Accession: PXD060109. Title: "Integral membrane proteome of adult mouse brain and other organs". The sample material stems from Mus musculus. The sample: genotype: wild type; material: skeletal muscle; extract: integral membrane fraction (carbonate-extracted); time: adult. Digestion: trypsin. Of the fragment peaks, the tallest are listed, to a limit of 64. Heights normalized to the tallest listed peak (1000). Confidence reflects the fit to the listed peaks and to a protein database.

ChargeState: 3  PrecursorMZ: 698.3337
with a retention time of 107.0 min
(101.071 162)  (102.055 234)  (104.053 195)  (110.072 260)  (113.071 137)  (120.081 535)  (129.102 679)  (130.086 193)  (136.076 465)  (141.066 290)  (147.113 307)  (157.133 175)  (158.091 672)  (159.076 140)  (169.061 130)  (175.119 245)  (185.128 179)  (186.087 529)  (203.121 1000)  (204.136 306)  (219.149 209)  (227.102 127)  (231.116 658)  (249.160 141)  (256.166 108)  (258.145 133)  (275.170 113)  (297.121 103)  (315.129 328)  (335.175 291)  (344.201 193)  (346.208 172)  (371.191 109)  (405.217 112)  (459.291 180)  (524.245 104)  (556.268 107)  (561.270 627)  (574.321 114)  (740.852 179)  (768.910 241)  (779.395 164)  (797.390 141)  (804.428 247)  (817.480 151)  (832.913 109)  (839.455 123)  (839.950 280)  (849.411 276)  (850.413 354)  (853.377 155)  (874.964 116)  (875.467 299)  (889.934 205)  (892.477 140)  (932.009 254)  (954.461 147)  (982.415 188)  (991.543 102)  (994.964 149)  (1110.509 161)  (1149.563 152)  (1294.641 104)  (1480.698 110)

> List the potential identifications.
NAENAIE(+57.02)ALKEYEPEMGK - strong, 85%; other - very weak, 15%

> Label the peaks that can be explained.
imm(E) at 102.055; imm(M) at 104.053; y1-H2O at 129.102; y1-NH3 at 130.086; imm(Y) at 136.076; y1 at 147.113; a2 at 158.091; b2-NH3 at 169.061; b2 at 186.087; y2 at 204.136; b3-H2O at 297.121; b3 at 315.129; y3 at 335.175; AIE(+57.02) internal at 371.191; y5 at 561.270; y12 2+ at 740.852; y13 2+ at 797.390; y14 2+ at 832.913; y7 at 853.377; y15 2+ at 889.934; y16 2+ at 954.461; y8 at 982.415; y9 at 1110.509; y11 at 1294.641; y12 at 1480.698

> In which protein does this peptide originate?
Sarcoplasmic/endoplasmic reticulum calcium ATPase 1 (Atp2a1, Q8R429), residues 111 to 128; the same sequence is also encoded elsewhere (other genes: 1).

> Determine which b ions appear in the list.
b2 and b3.